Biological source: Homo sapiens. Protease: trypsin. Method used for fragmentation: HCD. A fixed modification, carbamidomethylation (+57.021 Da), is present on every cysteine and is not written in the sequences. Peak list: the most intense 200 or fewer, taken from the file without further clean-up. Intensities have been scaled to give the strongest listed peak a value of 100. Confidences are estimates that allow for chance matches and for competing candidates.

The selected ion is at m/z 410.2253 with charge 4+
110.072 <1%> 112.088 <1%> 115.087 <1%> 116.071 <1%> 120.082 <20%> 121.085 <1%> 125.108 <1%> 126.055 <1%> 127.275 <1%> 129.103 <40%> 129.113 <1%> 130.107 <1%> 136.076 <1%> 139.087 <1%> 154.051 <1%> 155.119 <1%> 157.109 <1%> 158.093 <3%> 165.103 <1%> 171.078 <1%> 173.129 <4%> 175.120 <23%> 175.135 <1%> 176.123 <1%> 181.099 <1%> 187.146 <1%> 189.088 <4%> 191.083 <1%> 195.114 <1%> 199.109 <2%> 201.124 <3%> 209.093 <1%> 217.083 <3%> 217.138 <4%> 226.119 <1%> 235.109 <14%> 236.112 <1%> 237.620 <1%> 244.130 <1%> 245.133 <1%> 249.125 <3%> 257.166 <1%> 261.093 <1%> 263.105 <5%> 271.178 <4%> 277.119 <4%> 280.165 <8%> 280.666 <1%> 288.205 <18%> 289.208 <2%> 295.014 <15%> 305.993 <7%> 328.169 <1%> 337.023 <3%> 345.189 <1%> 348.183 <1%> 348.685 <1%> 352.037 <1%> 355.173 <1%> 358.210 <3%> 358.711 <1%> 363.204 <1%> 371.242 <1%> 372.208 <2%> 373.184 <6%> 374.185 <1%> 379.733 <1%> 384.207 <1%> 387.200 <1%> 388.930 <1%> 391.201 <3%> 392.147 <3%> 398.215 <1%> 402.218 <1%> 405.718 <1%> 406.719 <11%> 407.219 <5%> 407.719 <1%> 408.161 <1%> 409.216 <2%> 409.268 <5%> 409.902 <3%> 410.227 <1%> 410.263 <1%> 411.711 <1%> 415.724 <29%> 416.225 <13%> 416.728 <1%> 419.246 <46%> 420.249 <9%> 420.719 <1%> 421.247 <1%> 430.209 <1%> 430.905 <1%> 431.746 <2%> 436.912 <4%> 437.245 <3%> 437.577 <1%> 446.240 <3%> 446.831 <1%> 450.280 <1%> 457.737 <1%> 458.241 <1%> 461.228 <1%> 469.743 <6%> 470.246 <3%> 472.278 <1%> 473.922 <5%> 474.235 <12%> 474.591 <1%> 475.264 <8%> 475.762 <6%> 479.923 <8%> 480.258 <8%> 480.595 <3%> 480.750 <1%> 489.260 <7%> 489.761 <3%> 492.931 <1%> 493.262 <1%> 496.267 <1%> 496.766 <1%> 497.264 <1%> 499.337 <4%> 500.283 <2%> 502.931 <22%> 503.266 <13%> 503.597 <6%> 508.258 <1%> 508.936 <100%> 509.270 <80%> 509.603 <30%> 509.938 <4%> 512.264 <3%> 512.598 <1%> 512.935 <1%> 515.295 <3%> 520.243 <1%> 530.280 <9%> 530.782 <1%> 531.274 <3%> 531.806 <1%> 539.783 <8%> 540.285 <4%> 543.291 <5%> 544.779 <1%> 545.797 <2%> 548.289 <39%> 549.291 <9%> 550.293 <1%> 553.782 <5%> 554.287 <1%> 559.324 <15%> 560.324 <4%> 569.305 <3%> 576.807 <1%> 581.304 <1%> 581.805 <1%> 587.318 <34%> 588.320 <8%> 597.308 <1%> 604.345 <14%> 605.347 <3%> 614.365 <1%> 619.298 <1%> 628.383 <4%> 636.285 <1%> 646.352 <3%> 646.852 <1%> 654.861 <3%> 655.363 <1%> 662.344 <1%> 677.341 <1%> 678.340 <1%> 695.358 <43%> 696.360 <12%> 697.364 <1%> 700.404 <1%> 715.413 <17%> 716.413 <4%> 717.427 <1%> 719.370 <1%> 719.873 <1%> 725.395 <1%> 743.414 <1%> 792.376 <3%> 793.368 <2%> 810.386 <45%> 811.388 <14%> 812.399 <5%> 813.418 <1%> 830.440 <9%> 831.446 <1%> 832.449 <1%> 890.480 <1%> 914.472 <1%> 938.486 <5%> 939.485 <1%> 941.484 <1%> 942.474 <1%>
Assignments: 508.936 is y12 3+, 509.270 is y12 3+ isotope, 419.246 is y3, 810.386 is y6, 695.358 is y5, 548.289 is y4, 587.318 is b5, 509.603 is y12 3+ 2nd isotope, 175.120 is y1, 120.082 is imm(F), 288.205 is y2, 559.324 is a5, 235.109 is internal DF-CO, 811.388 is y6 isotope, 696.360 is y5 isotope, 474.235 is internal SERT, 549.291 is y4 isotope, 530.280 is y4-H2O, 420.249 is y3 isotope, 588.320 is b5 isotope, 480.258 is y11 3+ isotope, 479.923 is y11 3+, 469.743 is y7 2+, 373.184 is internal SER, 263.105 is internal DF, 938.486 is y7, 812.399 is y6 2nd isotope, 189.088 is internal SE-CO, 277.119 is internal FE, 436.912 is y10 3+, 560.324 is a5 isotope, 173.129 is a2, 509.938 is y12 3+ 3rd isotope, 217.138 is internal MI-CO, 271.178 is y2-NH3, 499.337 is internal RTLK, 654.861 is y10 2+, 392.147 is internal DFE, 569.305 is b5-H2O, 792.376 is y6-H2O, 249.125 is internal FE-CO, 646.352 is y10-NH3 2+, 201.124 is b2, 437.245 is y10 3+ isotope, 470.246 is y7 2+ isotope, 217.083 is internal SE, 391.201 is internal KDF, 158.093 is y1-NH3, 480.595 is y11 3+ 2nd isotope, 500.283 is internal ERTL, 545.797 is b9 2+, 289.208 is y2 isotope, 402.218 is y3-NH3, 129.113 is imm(R), 697.364 is y5 2nd isotope, 700.404 is b6, 348.183 is y5 2+, 677.341 is y5-H2O, 245.133 is internal MI, 520.243 is internal KDFE, 939.485 is y7 isotope, 421.247 is y3 2nd isotope, 348.685 is y5 2+ isotope, 550.293 is y4 2nd isotope, 437.577 is y10 3+ 2nd isotope, 261.093 is internal EM, 655.363 is y10 2+ isotope, 236.112 is internal DF-CO isotope, 121.085 is imm(F) isotope, 408.161 is internal FEM, 374.185 is internal SER isotope, 646.852 is y10-NH3 2+ isotope, 576.807 is y9 2+, 678.340 is y5-H2O isotope, 387.200 is internal ERT, 157.109 is y1-H2O, 461.228 is y7-NH3 2+, 371.242 is internal RTL, 405.718 is parent-H2O 4+, 410.227 is parent 4+, 355.173 is internal SER-H2O, 112.088 is imm(R-NH3), 176.123 is y1 isotope, 244.130 is internal KD
Suggested sequence: LSERTLKDFEMIR (99%)
Modifications: none
Chemical formula: C71H120N20O22S
Calculated mass: 1636.8607 Da
From protein: Mitochondrial intermediate peptidase (MIPEP, Q99797)
Position in protein: 328-340
Order not fixed by the main ion series: none